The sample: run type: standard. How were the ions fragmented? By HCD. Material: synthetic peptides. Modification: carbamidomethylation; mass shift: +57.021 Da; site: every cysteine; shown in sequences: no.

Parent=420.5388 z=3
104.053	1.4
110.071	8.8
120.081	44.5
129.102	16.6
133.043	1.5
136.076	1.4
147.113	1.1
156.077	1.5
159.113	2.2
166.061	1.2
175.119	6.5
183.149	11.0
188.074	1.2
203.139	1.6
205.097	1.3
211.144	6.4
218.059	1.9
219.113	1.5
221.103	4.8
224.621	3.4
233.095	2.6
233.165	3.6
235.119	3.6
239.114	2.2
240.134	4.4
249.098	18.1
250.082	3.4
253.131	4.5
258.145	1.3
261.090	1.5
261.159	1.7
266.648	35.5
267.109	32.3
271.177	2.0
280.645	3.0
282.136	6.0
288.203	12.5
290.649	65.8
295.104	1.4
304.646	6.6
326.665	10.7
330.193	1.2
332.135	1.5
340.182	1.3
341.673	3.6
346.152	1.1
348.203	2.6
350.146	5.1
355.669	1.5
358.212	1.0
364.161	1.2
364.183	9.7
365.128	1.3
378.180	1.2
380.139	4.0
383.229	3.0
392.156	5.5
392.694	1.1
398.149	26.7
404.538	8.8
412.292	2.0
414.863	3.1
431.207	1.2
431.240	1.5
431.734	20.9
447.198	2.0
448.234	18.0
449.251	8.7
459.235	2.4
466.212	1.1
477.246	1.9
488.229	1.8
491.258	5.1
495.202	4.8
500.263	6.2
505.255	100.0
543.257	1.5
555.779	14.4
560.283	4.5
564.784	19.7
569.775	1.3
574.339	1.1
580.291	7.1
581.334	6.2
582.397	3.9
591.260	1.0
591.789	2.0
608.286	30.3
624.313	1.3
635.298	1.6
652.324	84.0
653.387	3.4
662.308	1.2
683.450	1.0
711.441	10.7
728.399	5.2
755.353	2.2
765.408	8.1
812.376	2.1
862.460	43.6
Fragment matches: 175.119: y1+ +R, 288.203: y2+ +L, 448.234: y3+ +C, 224.621: y3++, 505.255: y4+ +G, 253.131: y4++, 652.324: y5+ +F, 326.665: y5++, 765.408: y6+ +L, 862.460: y7+ +P, 431.734: y7++, 500.263: y8++ +H, 564.784: y9++ +E, 261.090: b2+ +ME, 398.149: b3+ +H, 495.202: b4+ +P, 608.286: b5+ +L, 304.646: b5++, 755.353: b6+ +F, 378.180: b6++, 812.376: b7+ +G, 271.177: y2-NH3+, 431.207: y3-NH3+, 488.229: y4-NH3+, 635.298: y5-NH3+, 555.779: y9-H2O++, 380.139: b3-H2O+, 233.095: a2+, 580.291: a5+, 414.863: p-NH3+++, 183.149: internal PL-CO, 205.097: internal FG, 211.144: internal PL, 218.059: internal GC, 233.165: internal LF-CO, 235.119: internal HP, 239.114: internal EH-CO, 249.098: internal EH-H2O, 261.159: internal LF, 267.109: internal EH, 346.152: internal EHP-H2O, 348.203: internal HPL, 358.212: internal PLF, 364.161: internal EHP, 365.128: internal FGC, 477.246: internal EHPL, 104.053: immonium M, 110.071: immonium H, 120.081: immonium F, 133.043: immonium C(cam)
ID: MEHPLFGCLR
Confidence: secure, 99%
PTMs: only the fixed ones
Precursor error: -0.4 ppm
Share of listed intensity explained: 69%
Backbone bonds with an ion: 9 of 9
Order taken from the database: none